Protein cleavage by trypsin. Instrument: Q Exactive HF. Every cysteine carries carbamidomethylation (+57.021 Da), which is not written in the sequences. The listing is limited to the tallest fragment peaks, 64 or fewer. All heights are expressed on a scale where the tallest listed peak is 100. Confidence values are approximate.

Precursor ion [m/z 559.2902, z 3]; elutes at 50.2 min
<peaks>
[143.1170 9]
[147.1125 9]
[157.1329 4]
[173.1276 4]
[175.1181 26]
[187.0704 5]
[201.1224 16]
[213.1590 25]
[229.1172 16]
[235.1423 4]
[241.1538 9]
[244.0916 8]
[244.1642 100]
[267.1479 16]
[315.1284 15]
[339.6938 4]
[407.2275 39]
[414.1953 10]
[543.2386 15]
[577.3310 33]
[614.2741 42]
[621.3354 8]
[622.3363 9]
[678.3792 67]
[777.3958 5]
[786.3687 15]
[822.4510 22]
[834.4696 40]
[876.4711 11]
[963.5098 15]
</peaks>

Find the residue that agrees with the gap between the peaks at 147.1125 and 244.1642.
Difference 97.0517, in line with proline (P) (residue mass 97.0528).

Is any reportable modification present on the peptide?
No reportable modification.

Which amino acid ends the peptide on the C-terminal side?
K (lysine).

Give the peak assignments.
147.1125 (y1 +K) | 244.1642 (y2 +P) | 407.2275 (y3 +Y) | 577.3310 (y5 +GL) | 678.3792 (y6 +T) | 339.6938 (y6^2+) | 834.4696 (y8 +GV) | 963.5098 (y9 +E) | 315.1284 (b4) | 414.1953 (b5 +V) | 543.2386 (b6 +E) | 614.2741 (b7 +A) | 173.1276 (internal VT-28) | 187.0704 (internal GE) | 201.1224 (internal VT) | 229.1172 (internal EV) | 244.0916 (internal GGE)

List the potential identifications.
AGGEVEAVEGVTGLYPK 0.99

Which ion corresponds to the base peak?
The signal at m/z 244.1642 corresponds to y2, namely the last 2 residues (PK), charge 1+.